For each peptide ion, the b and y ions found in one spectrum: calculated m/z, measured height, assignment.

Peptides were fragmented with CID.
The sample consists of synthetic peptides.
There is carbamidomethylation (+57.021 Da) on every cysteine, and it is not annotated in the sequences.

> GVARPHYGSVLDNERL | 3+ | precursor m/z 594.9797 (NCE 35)
1399.70=0.1 <y12>
1366.69=0.1 <b13>
1302.64=0.1 <y11>
1252.64=0.1 <b12>
1165.58=4.7 <y10>
1137.62=0.1 <b11>
1024.53=4.2 <b10>
1002.52=23.0 <y9>
945.50=15.6 <y8>
925.46=3.9 <b9>
863.46=0.6 <y15²⁺>
858.47=16.9 <y7>
838.43=3.3 <b8>
826.42=3.4 <b15²⁺>
813.92=41.6 <y14²⁺>
781.41=3.2 <b7>
778.40=6.1 <y13²⁺>
759.40=100.0 <y6>
748.37=10.5 <b14²⁺>
700.35=7.1 <y12²⁺>
683.85=3.4 <b13²⁺>
646.32=75.5 <y5>
626.83=37.5 <b12²⁺>
618.35=61.4 <b6>
583.30=27.6 <y10²⁺>
569.31=33.5 <b11²⁺>
531.29=35.0 <y4>
512.77=39.0 <b10²⁺>
501.76=0.5 <y9²⁺>
481.29=2.3 <b5>
473.25=1.7 <y8²⁺>
463.24=50.5 <b9²⁺>
429.74=2.3 <y7²⁺>
419.72=40.9 <b8²⁺>
417.25=3.9 <y3>
391.21=23.1 <b7²⁺>
384.24=6.8 <b4>
380.20=4.4 <y6²⁺>
323.66=0.3 <y5²⁺>
309.68=15.0 <b6²⁺>
288.20=5.3 <y2>
266.15=0.5 <y4²⁺>
241.15=0.1 <b5²⁺>
228.13=1.6 <b3>
209.13=0.2 <y3²⁺>

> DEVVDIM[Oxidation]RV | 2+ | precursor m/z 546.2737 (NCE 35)
976.51=0.3 <y8>
974.46=3.0 <b8>
847.47=32.3 <y7>
818.36=7.7 <b7>
748.40=100.0 <y6>
671.32=10.7 <b6>
649.33=87.9 <y5>
558.24=4.9 <b5>
534.31=16.2 <y4>
488.76=1.3 <y8²⁺>
487.73=60.5 <b8²⁺>
443.21=42.8 <b4>
424.24=18.5 <y7²⁺>
421.22=22.8 <y3>
344.15=71.5 <b3>
325.17=1.9 <y5²⁺>
274.19=8.3 <y2>
267.66=0.2 <y4²⁺>
245.08=65.8 <b2>

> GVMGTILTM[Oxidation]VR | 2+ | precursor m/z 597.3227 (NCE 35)
1037.55=7.0 <y9>
1019.53=31.7 <b10>
920.46=41.5 <b9>
906.51=25.3 <y8>
849.49=11.8 <y7>
773.42=29.7 <b8>
748.44=44.3 <y6>
672.37=42.6 <b7>
635.35=100.0 <y5>
568.81=10.0 <y10²⁺>
559.29=43.1 <b6>
522.27=88.1 <y4>
519.28=59.1 <y9²⁺>
453.76=0.7 <y8²⁺>
446.21=20.2 <b5>
425.25=3.4 <y7²⁺>
421.22=44.0 <y3>
374.72=1.5 <y6²⁺>
345.16=4.8 <b4>
318.18=0.5 <y5²⁺>
288.14=6.2 <b3>
274.19=42.7 <y2>
175.12=7.1 <y1>

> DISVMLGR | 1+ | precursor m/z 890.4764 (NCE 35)
775.45=100.0 <y7>
716.36=0.4 <b7>
662.37=4.9 <y6>
659.34=1.4 <b6>
575.33=1.6 <y5>
546.26=3.5 <b5>
476.26=1.6 <y4>
415.22=3.4 <b4>
345.22=1.0 <y3>
316.15=0.5 <b3>

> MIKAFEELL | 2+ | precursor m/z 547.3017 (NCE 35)
962.56=46.9 <y8>
962.50=46.9 <b8>
849.47=91.5 <y7>
849.42=91.5 <b7>
721.38=14.3 <y6>
720.37=13.6 <b6>
650.34=3.8 <y5>
591.33=16.4 <b5>
503.27=9.6 <y4>
481.78=100.0 <y8²⁺>
481.75=100.0 <b8²⁺>
444.26=5.2 <b4>
425.24=11.2 <y7²⁺>
425.21=11.2 <b7²⁺>
374.23=5.7 <y3>
373.23=7.6 <b3>
360.69=0.6 <b6²⁺>
296.17=0.1 <b5²⁺>
245.19=23.3 <y2>
245.13=23.3 <b2>

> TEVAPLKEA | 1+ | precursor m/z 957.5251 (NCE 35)
868.48=82.6 <b8>
856.48=0.2 <y8>
739.43=12.3 <b7>
727.43=24.8 <y7>
628.37=27.4 <y6>
611.34=12.8 <b6>
557.33=100.0 <y5>
498.26=2.5 <b5>
460.28=2.0 <y4>
401.20=3.1 <b4>
347.19=11.7 <y3>
330.17=2.7 <b3>

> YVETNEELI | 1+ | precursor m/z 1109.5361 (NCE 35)
978.44=100.0 <b8>
865.36=41.5 <b7>
847.40=31.8 <y7>
736.31=15.9 <b6>
718.36=15.6 <y6>
617.31=3.7 <y5>
607.27=4.4 <b5>
503.27=3.6 <y4>
493.23=2.4 <b4>
392.18=1.5 <b3>
374.23=0.7 <y3>

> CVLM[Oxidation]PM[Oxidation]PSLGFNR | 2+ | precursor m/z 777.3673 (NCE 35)
1379.62=2.9 <b12>
1294.63=7.6 <y11>
1265.57=2.4 <b11>
1181.54=15.1 <y10>
1118.50=2.9 <b10>
1061.48=8.3 <b9>
1034.51=100.0 <y9>
948.40=1.5 <b8>
937.46=1.8 <y8>
790.42=23.7 <y7>
764.31=13.3 <b6>
697.35=1.5 <y12²⁺>
693.37=1.8 <y6>
647.82=16.9 <y11²⁺>
617.28=3.2 <b5>
606.34=3.1 <y5>
591.28=10.7 <y10²⁺>
520.23=29.8 <b4>
517.76=11.6 <y9²⁺>
493.25=10.6 <y4>
469.23=0.4 <y8²⁺>
436.23=2.3 <y3>
395.71=0.2 <y7²⁺>
373.19=9.9 <b3>
347.19=0.5 <y6²⁺>
289.16=2.1 <y2>
260.11=4.9 <b2>

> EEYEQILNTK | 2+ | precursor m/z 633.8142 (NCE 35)
1137.58=0.2 <y9>
1120.52=2.5 <b9>
1019.47=7.8 <b8>
1008.54=23.6 <y8>
905.43=22.3 <b7>
845.47=20.5 <y7>
792.34=13.0 <b6>
716.43=40.7 <y6>
679.26=3.8 <b5>
588.37=46.9 <y5>
569.29=1.1 <y9²⁺>
551.20=3.5 <b4>
504.77=29.8 <y8²⁺>
475.29=100.0 <y4>
423.24=2.1 <y7²⁺>
422.16=2.3 <b3>
362.20=74.7 <y3>
259.09=5.1 <b2>
248.16=19.7 <y2>

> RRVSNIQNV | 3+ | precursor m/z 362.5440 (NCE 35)
726.44=0.1 <b6>
613.35=0.3 <b5>
499.31=6.4 <b4>
484.77=100.0 <b8²⁺>
473.27=0.1 <y4>
427.75=95.8 <b7²⁺>
412.28=0.3 <b3>
363.72=0.5 <b6²⁺>
313.21=1.0 <b2>
307.18=7.3 <b5²⁺>
250.16=0.2 <b4²⁺>
232.13=13.2 <y2>
157.11=0.1 <b2²⁺>
118.09=4.1 <y1>